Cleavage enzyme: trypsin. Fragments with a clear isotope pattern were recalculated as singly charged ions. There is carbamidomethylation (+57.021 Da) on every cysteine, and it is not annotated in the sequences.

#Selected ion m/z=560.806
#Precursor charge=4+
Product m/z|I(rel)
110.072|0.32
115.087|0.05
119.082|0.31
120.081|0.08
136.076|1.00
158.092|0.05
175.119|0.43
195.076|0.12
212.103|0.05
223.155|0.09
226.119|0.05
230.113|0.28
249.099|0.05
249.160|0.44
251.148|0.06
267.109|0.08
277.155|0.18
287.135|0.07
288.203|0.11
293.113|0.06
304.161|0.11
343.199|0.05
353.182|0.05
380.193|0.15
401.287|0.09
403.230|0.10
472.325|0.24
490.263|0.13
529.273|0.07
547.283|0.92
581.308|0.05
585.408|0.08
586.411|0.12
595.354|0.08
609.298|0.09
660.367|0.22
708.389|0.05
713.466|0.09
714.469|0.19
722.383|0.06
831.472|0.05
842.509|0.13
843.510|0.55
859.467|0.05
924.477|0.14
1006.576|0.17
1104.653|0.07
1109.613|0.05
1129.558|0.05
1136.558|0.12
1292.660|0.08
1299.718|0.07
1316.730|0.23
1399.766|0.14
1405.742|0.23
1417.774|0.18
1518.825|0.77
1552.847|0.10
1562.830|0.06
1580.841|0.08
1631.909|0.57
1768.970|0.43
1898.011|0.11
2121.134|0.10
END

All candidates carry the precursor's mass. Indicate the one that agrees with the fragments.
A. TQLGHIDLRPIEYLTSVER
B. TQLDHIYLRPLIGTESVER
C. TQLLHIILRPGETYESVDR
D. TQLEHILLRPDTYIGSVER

The answer is TQLEHILLRPDTYIGSVER, option D. Looking at matched b and y ions, we get 7 for A, 7 for B, 4 for C and 22 for D.

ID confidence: near certain, 99%
Peak identities: immonium H at 110.072, immonium Y at 136.076, y1-17 at 158.092, y1 at 175.119, b2-18 at 212.103, int. HI-28 at 223.155, b2 at 230.113, int. EH-18 at 249.099, int. YI-28 at 249.160, int. HI at 251.148, int. EH at 267.109, int. YI at 277.155, y2-17 at 287.135, y2 at 304.161, b3 at 343.199, b6-17^2+ at 353.182, int. LEH at 380.193, y3 at 403.230, y4 at 490.263, y5-18 at 529.273, y5 at 547.283, a5 at 581.308, b5 at 609.298, y6 at 660.367, b6 at 722.383, y8 at 924.477, b9 at 1104.653, y10 at 1136.558, y11 at 1292.660, b11 at 1316.730, b12-18 at 1399.766, y12 at 1405.742, b12 at 1417.774, y13 at 1518.825, a13 at 1552.847, b13-18 at 1562.830, b13 at 1580.841, y14 at 1631.909, y15 at 1768.970, y16 at 1898.011, y18-18 at 2121.134